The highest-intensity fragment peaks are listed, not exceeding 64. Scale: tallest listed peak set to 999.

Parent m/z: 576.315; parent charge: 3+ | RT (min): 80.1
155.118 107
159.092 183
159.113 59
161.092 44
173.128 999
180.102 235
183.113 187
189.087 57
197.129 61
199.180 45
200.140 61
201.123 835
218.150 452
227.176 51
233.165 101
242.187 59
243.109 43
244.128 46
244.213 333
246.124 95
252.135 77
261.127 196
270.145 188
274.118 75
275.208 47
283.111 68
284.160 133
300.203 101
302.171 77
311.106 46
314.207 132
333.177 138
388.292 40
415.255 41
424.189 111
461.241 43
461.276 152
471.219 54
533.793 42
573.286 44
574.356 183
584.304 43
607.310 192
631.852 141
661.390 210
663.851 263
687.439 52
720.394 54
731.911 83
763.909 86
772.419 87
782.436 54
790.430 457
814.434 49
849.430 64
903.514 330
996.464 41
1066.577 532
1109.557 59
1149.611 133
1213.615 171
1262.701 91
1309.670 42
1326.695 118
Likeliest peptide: VTSILM[+15.9949]YIESIKDAK - 99%
PTMs: oxidation on M6
Molecular formula: C77H131N17O25S
Calculated monoisotopic mass: 1725.9223 Da
Matched intensity: 80%
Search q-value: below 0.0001
From protein: Acetyl-CoA synthetase, putative (EHI_178960, C4LUV9)
Location: 205-219
Stretches of unproven order: A14-K15
Peak labels:
161.092,internal TS-CO
173.128,a(2)
183.113,b(2)-H2O
189.087,internal TS
199.180,internal IL-CO
200.140,y(2)-H2O
201.123,b(2)
218.150,y(2)
227.176,internal IL
242.187,internal IK
244.128,internal KD
261.127,internal LM[+15.9949]
270.145,b(3)-H2O
283.111,internal M[+15.9949]Y-CO
284.160,internal TSI-H2O
302.171,internal TSI
311.106,internal M[+15.9949]Y
314.207,internal SIL
333.177,y(3)
415.255,internal TSIL
424.189,internal LM[+15.9949]Y
461.241,internal SILM[+15.9949]
461.276,y(4)
533.793,y(9) 2+
574.356,y(5)
607.310,y(10) 2+
631.852,y(11)-CH4SO 2+
661.390,y(6)
663.851,y(11) 2+
720.394,y(12) 2+
731.911,y(13)-CH4SO 2+
763.909,y(13) 2+
772.419,y(7)-H2O
782.436,y(14)-CH4SO 2+
790.430,y(7)
814.434,y(14) 2+
903.514,y(8)
1066.577,y(9)
1149.611,y(10)-CH4SO
1213.615,y(10)
1262.701,y(11)-CH4SO
1309.670,y(11)-NH3
1326.695,y(11)

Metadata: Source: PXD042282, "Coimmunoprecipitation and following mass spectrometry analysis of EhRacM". Sample species: Entamoeba histolytica HM-1:IMSS. Conditions of this sample: strain: HM-1:IMSS; material: trophozoites; genotype: empty vector (pEhEx-HA mock); treatment: DSP crosslinking; medium: BIS medium; extract: anti-HA co-immunoprecipitation eluate. The digest was prepared with trypsin. The instrument used was Orbitrap Fusion Lumos.